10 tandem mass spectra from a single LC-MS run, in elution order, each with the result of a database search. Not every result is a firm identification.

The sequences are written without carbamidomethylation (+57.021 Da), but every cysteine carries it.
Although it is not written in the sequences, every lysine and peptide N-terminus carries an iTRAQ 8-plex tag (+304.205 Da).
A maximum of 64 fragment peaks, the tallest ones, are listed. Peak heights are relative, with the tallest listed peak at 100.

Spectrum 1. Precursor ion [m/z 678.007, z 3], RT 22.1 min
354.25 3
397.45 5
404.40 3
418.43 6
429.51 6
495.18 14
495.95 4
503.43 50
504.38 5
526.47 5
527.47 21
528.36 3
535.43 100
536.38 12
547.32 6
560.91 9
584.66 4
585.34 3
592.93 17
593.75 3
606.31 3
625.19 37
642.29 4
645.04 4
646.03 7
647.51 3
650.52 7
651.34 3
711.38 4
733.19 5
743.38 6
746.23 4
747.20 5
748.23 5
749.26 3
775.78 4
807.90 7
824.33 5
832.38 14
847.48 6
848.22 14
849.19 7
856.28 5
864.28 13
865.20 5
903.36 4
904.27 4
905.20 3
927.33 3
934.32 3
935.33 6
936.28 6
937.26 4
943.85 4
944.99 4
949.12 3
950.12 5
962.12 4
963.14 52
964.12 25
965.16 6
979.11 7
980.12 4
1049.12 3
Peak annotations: y6(2+) (535.43), y7(2+) +D (592.93), b2 +LE (547.32), b4 +GE (733.19), b5 +D (848.22), b6 +D (963.14), b5+i (849.19), b6+i (964.12)
Best match: LEGEDDPDRSM[Dioxidation]K [0.80]; other [0.20]

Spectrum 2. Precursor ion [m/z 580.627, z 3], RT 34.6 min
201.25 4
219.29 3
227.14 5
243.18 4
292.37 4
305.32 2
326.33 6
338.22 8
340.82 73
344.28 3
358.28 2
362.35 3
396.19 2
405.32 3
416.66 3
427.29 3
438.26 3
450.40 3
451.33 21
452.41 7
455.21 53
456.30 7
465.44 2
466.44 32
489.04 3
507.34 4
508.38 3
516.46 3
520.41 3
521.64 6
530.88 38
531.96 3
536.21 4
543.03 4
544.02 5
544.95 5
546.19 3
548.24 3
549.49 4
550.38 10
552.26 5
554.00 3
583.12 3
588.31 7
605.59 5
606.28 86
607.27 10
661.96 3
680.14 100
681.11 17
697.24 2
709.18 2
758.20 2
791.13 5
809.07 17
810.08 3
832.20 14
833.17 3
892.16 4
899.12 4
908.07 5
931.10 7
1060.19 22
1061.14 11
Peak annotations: y5 (583.12), y6 +P (680.14), y6(2+) (340.82), y7 +E (809.07), y8 +V (908.07), y8(2+) (455.21), b3 +TTV (606.28), b5 +PE (832.20), b6(2+) +V (466.44), b7 +E (1060.19), b7(2+) (530.88), b2-H2O (489.04), b3+i (607.27), y6+i (681.11), y7+i (810.08), b5+i (833.17), b7+i (1061.14)
Best match: TTVPEVEPPQDSH [0.99]
Termini: one end was not made by the enzyme | Residues whose order the peaks leave open: T1-V3, P4-E5, P9-H13

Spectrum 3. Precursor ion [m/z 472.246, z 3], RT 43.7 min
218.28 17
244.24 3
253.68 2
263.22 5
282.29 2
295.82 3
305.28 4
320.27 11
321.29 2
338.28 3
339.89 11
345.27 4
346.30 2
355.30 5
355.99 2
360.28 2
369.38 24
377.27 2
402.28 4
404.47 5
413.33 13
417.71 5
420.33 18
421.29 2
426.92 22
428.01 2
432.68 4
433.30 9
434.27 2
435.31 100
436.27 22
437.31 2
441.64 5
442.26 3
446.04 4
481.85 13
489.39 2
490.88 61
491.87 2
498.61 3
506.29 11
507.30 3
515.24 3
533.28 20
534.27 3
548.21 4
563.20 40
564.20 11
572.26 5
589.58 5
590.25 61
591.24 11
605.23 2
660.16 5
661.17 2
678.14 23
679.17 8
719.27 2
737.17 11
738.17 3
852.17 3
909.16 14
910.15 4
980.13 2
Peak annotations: y2 +YR (338.28), y3 +P (435.31), y3(2+) (218.28), y4 +A (506.29), y5 +G (563.20), y5(2+) (282.29), y6 +N[Deamidated] (678.14), y6(2+) (339.89), y7(2+) +F (413.33), y8(2+) +G (441.64), b1 +D (420.33), b2 +L (533.28), b3 +G (590.25), b4 +F (737.17), b4(2+) (369.38), b5(2+) +N[Deamidated] (426.92), b6 +G (909.16), b7(2+) +A (490.88), b2-H2O (515.24), b3-H2O (572.26), b4-H2O (719.27), b7-H2O(2+) (481.85), b1+i (421.29), y3+i (436.27), y4+i (507.30), b2+i (534.27), y5+i (564.20), b3+i (591.24), y6+i (679.17), b4+i (738.17), b6+i (910.15)
Best match: DLGFN[Deamidated]GAPYR [0.99]
Residues whose order the peaks leave open: Y9-R10

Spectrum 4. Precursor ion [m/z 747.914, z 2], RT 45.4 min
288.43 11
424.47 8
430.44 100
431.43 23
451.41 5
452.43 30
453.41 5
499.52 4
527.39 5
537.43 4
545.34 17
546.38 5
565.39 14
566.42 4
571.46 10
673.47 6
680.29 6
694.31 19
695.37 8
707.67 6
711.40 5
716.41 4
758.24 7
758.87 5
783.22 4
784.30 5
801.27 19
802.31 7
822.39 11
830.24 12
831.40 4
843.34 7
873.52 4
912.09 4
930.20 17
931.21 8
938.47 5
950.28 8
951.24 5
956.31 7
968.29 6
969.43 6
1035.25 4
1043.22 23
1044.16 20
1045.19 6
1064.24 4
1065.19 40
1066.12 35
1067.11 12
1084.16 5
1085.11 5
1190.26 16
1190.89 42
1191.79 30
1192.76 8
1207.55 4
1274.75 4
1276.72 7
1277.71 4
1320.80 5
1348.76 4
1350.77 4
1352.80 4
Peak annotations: y4 (430.44), y5 +N[Deamidated] (545.34), y6 +Q (673.47), y7 +Q (801.27), y8 +E (930.20), y9 +L (1043.22), b1 +F (452.43), b2 +L (565.39), b3 +E (694.31), b4 +Q (822.39), b5 +Q (950.28), b6 +N[Deamidated] (1065.19), b8 +AA (1207.55), b9 +L (1320.80), y7-NH3 (784.30), a2 (537.43), y4+i (431.43), b1+i (453.41), y5+i (546.38), b2+i (566.42), b3+i (695.37), y7+i (802.31), y8+i (931.21), b5+i (951.24)
Best match: FLEQQN[Deamidated]AALR [0.98]
Residues whose order the peaks leave open: none

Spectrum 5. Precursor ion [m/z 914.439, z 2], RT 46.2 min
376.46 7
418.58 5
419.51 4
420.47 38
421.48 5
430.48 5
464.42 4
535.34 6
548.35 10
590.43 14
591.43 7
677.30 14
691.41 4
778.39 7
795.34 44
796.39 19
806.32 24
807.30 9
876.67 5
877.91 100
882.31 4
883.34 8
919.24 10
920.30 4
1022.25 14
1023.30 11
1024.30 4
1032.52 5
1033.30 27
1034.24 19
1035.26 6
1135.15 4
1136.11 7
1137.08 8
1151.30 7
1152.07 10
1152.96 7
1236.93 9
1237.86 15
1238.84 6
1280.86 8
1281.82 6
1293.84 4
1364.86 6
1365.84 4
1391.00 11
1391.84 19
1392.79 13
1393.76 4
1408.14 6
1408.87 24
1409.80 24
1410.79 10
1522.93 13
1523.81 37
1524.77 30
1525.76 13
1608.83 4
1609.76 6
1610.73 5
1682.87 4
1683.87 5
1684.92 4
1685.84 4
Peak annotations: y3 +AW[Dioxidation]R (464.42), y4 +A (535.34), y6 +PY (795.34), y8 +LN (1022.25), y11 +QEE (1408.87), b1 +D (420.47), b2 +Q (548.35), b3 +E (677.30), b4 +E (806.32), b5 +L (919.24), b6 +N (1033.30), b8 +PY (1293.84), b9 +A (1364.86), b1+i (421.48), y6+i (796.39), b4+i (807.30), b5+i (920.30), y8+i (1023.30), b6+i (1034.24), b9+i (1365.84), y11+i (1409.80)
Best match: DQEELNPYAAW[Dioxidation]R [0.85]; other [0.15]
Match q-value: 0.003 | Residues whose order the peaks leave open: P7-Y8, A10-R12

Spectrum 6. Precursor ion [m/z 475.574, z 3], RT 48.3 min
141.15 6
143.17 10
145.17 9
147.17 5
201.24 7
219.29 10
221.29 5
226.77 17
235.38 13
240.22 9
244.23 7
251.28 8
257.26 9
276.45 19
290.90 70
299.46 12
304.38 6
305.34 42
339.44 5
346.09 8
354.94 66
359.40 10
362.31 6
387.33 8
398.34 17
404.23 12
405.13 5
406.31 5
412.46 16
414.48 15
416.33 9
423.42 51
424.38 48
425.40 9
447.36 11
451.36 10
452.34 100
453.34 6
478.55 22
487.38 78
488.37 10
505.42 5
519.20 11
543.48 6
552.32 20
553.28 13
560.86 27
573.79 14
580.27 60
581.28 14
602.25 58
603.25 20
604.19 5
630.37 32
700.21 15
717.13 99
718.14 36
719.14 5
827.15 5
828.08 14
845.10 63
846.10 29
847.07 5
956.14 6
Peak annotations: y3 +HIF (416.33), y4(2+) +A (244.23), y5 +D (602.25), y6 +D (717.13), y6(2+) (359.40), y7 +Q (845.10), y7(2+) (423.42), b1 +F (452.34), b2 +Q (580.27), b4(2+) +QD (412.46), b6(2+) +DA (505.42), b7(2+) +H (573.79), b8(2+) +I (630.37), a2 (552.32), y8(2+) or y4 (487.38), b1+i (453.34), b2+i (581.28), y5+i (603.25), y6+i (718.14), y7+i (846.10)
Best match: FQQDDAHIF [0.99]
Termini: one end was not made by the enzyme | Residues whose order the peaks leave open: none

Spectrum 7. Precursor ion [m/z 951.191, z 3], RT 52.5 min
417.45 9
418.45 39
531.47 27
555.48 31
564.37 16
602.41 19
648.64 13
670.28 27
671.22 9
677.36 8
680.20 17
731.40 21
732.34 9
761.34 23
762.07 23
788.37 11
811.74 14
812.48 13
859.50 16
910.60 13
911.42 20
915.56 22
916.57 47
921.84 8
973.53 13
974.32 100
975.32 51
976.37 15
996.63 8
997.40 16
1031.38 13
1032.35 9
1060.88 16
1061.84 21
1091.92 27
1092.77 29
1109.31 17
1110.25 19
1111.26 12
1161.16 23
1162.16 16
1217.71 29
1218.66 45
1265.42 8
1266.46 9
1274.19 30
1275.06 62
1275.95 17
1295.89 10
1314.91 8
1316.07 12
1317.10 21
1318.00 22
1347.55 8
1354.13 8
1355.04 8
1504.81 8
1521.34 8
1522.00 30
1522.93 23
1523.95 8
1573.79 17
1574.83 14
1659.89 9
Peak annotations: y3 +LER (417.45), y4 +F (564.37), y5 +I (677.36), y6(2+) +K (555.48), y8 +AD (1295.89), y8(2+) (648.64), y10 +PE (1522.00), y13(2+) +PTT (911.42), y15(2+) +N[Deamidated]G (997.40), y19(2+) (1161.16), y20(2+) +I (1217.71), b1 +I (418.45), b2 +I (531.47), b3 +A (602.41), b4 +E (731.40), b5 +G (788.37), b6 +A (859.50), b7 +N[Deamidated] (974.32), b18(2+) (1218.66), b19(2+) +L (1275.06), y6-NH3 (1092.77), y10-NH3 (1504.81), b4+i (732.34), b7+i (975.32), y10+i (1522.93)
Best match: IIAEGAN[Deamidated]GPTTPEADKIFLER [0.85]; other [0.15]
Residues whose order the peaks leave open: P9-T11, P12-E13, A14-D15, E20-R21

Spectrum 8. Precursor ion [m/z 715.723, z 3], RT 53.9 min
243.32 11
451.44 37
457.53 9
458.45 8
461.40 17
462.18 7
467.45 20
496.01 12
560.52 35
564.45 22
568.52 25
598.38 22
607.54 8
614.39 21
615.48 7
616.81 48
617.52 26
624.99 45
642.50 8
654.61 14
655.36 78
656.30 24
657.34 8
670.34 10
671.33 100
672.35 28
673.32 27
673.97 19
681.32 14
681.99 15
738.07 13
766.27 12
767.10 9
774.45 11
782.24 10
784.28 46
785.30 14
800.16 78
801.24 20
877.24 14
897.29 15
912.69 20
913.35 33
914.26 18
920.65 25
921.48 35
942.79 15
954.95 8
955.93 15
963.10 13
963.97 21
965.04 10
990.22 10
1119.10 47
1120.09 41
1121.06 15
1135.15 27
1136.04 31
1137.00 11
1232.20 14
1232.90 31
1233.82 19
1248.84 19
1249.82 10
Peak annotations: y1 +K (451.44), y2 +M[Dioxidation] (614.39), y3 +G (671.33), y4 +E (800.16), y5 +I (913.35), b5 (877.24), b6(2+) +L (496.01), b7(2+) +E (560.52), b8(2+) +I (616.81), b10(2+) +IE (738.07), b11(2+) +G (766.27), y3+i (672.35), y4+i (801.24), y5+i (914.26)
Best match: TLNDELEIIEGM[Dioxidation]K [0.90]
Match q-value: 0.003 | Residues whose order the peaks leave open: T1-E5

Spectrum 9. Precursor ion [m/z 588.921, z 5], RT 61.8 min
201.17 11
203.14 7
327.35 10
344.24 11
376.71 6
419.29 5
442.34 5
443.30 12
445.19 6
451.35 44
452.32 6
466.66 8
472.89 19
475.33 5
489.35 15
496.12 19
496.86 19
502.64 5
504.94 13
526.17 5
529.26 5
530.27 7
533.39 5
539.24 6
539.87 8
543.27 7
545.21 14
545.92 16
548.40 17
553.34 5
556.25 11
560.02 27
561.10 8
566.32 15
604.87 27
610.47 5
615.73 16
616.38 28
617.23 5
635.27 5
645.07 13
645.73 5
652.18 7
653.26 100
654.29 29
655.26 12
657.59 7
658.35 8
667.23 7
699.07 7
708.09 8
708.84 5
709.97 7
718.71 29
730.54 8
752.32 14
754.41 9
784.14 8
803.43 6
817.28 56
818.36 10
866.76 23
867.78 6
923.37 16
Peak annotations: y1 +K (451.35), y2 +D (566.32), y3 +S (653.26), y3(2+) (327.35), y4 +V (752.32), y4(2+) (376.71), y6(2+) +QQ (504.94), y8(2+) +IS (604.87), y10(2+) +EV (718.71), y11(2+) +A (754.41), b1 +H (442.34), b7(2+) (560.02), b8(2+) +L (616.38), b12(2+) (817.28), b13(2+) +V (866.76), b14(2+) +I (923.37), y3-H2O (635.27), y7(2+) or y2-H2O (548.40), y1+i (452.32), y3+i (654.29)
Best match: HIN[Deamidated]DSVFLTTAEVISQQVSDK [0.85]; other [0.15]
Residues whose order the peaks leave open: I2-F7

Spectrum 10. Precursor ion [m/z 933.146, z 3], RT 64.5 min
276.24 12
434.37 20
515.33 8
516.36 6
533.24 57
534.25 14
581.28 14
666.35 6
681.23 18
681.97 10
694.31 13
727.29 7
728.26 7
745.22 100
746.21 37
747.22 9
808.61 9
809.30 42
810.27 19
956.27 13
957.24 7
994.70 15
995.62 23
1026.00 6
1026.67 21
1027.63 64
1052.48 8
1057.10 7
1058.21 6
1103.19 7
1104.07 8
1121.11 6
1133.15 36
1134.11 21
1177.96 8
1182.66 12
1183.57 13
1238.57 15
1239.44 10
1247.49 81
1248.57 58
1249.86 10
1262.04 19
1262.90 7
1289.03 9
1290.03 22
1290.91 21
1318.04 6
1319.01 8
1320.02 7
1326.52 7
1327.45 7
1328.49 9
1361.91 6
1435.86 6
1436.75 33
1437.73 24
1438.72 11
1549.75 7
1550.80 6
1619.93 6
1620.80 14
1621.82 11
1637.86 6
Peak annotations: y2 +TR (276.24), y4 +QE (533.24), y6 +PD (745.22), y9 +IAK (1361.91), y9(2+) (681.23), y14(2+) (1052.48), y16(2+) +FL (1182.66), b1 +E (434.37), b2 +F (581.28), b3 +L (694.31), b4 +D (809.30), b5 +F (956.27), b8 +FW[Dioxidation]D (1436.75), b9 +I (1549.75), b10 +A (1620.80), b13(2+) +KPD (1133.15), b15(2+) +QE (1262.04), y4-H2O (515.33), y6-H2O (727.29), y6-NH3 (728.26), a3 (666.35), y4+i (534.25), y6+i (746.21), b4+i (810.27), b5+i (957.24), b8+i (1437.73), b9+i (1550.80), b10+i (1621.82)
Best match: EFLDFFW[Dioxidation]DIAKPDQETR [0.85]; other [0.15]
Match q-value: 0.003 | Residues whose order the peaks leave open: F6-D8, P12-D13, Q14-E15, T16-R17

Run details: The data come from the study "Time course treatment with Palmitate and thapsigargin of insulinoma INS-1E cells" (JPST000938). The sample was obtained from Rattus rattus. Proteolytic enzyme: trypsin. Instrument: LTQ Orbitrap Velos (fragmentation by CID). Expect fragment mass errors of up to 0.5 m/z.